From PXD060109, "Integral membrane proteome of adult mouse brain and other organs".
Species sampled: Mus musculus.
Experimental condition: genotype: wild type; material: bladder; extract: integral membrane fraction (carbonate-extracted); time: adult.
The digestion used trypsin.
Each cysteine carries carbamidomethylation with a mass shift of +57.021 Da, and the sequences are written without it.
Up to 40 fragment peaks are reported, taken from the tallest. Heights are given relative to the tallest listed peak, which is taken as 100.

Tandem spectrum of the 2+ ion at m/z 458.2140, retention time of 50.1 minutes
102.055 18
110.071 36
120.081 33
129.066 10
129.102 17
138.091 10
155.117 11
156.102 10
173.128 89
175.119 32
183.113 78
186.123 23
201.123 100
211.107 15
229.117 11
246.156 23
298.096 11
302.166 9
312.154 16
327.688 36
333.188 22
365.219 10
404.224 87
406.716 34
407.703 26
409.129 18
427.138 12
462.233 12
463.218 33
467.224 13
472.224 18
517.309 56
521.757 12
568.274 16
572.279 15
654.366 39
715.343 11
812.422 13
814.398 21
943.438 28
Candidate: EAFTYER
P(correct): 90%
Modified residues: none; Calculated monoisotopic mass: 914.4134 Da; Precursor mass error: +0.1 ppm; Backbone bonds with an ion: 4 of 6; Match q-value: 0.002; Protein: Histo-blood group ABO system transferase (Abo, P38649); Taxon: Mus musculus; Observed mass: 914.413 Da
Annotation:
ion	m/z
imm(F)	120.081
y1	175.119
a1	102.055
y4	568.274
y3	467.224
y5	715.343
Probable co-eluting peptide: EVTVECHIAGTR/3 at m/z 457.89, with b2 229.117, y3 333.188, y4 404.224, y5 517.309, y6 654.366, y7 814.398, y8 943.438